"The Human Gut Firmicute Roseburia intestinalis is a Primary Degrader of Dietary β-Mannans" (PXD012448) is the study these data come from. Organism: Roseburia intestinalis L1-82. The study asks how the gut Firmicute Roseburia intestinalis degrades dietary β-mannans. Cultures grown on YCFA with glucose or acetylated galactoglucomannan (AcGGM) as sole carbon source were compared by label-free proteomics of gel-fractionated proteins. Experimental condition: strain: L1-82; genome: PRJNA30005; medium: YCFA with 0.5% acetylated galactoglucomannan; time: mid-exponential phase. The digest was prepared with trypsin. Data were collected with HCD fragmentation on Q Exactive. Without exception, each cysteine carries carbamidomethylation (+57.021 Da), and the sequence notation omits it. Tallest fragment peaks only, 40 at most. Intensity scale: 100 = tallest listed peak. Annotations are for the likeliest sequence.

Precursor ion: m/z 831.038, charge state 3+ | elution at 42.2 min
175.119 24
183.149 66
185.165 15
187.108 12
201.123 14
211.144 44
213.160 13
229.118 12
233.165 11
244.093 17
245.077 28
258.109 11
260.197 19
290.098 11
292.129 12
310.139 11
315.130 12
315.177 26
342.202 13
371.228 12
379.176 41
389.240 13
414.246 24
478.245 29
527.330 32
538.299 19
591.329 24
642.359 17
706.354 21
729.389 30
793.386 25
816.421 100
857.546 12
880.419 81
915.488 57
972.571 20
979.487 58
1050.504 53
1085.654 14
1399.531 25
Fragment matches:
175.119  y1 +R
379.176  y3 +GM[Oxidation]
478.245  y4 +V
591.329  y5 +I
706.354  y6 +D
793.386  y7 +S
880.419  y8 +S
979.487  y9 +V
1399.531  b13
315.177  y3-CH4SO
414.246  y4-CH4SO
527.330  y5-CH4SO
642.359  y6-CH4SO
729.389  y7-CH4SO
816.421  y8-CH4SO
915.488  y9-CH4SO
290.098  int. SSD
292.129  int. SFG
315.130  int. ANE
342.202  int. EIV
Call: AAANESFGYN[Deamidated]EDEIVSSDIVGM[Oxidation]R
Match probability: 45%
Alternative assignments: AAAN[Deamidated]ESFGYNEDEIVSSDIVGM[Oxidation]R [35%]; another sequence or form [20%]
Positional isomers that this scan does not fully resolve.
Precursor neutral mass: 2490.092 Da